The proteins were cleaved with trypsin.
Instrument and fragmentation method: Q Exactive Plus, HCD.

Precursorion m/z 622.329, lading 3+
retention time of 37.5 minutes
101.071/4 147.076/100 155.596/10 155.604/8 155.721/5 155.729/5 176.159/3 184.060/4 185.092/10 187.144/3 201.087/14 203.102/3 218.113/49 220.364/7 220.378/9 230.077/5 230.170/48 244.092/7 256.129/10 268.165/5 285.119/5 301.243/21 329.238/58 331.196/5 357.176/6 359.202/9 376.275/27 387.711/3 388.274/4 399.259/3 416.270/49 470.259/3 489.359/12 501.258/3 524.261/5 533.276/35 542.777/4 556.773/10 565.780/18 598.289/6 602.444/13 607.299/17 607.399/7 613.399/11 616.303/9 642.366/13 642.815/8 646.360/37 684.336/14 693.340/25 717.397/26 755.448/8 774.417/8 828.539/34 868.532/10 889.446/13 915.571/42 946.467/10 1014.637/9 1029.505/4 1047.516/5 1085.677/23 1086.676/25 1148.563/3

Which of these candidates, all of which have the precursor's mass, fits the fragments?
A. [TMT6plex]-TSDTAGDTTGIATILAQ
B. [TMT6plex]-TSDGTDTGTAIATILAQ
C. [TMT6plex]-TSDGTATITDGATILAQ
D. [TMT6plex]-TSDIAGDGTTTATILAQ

D - [TMT6plex]-TSDIAGDGTTTATILAQ. b and y ion matches: 4 for A, 4 for B, 5 for C and 11 for D.

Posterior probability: 0.99
Explained peaks:
147.076: y1
218.113: y2
331.196: y3
533.276: b3
646.360: b4
717.397: b5
774.417: b6
889.446: b7
946.467: b8
1047.516: b9
1148.563: b10
201.087: y2-NH3
1029.505: b9-H2O
230.077: internal-GDG
244.092: internal-AGD
357.176: internal-DIAG
399.259: internal-ATIL
101.071: Imm-Q
230.170: whole tag